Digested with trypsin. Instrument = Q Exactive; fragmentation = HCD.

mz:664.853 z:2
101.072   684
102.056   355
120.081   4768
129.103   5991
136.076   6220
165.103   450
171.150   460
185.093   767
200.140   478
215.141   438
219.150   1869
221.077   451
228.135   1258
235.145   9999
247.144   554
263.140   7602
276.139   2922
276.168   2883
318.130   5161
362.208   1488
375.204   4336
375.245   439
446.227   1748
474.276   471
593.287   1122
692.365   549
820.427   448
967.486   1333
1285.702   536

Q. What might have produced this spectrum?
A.
* VYVFQVFKPSD - near certain

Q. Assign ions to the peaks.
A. 101.072 (imm(Q)), 120.081 (imm(F)), 136.076 (imm(Y)), 185.093 (internal PS), 200.140 (internal QV-CO), 219.150 (internal VF-CO), 221.077 (y2), 228.135 (internal QV), 235.145 (a2), 247.144 (internal VF), 263.140 (b2), 318.130 (y3), 362.208 (b3), 375.204 (internal VFQ), 446.227 (y4), 593.287 (y5), 692.365 (y6), 820.427 (y7), 967.486 (y8)

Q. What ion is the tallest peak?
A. m/z 235.145 corresponds to a2, i.e. the first 2 residues (VY), charge 1+, minus CO.

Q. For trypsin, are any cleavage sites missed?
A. It has none.

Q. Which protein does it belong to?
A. PH domain-containing protein DDB_G0275795 (DDB_G0275795, Q1ZXL0), residues 193 to 203.

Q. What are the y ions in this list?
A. y2, y3, y4, y5, y6, y7 and y8.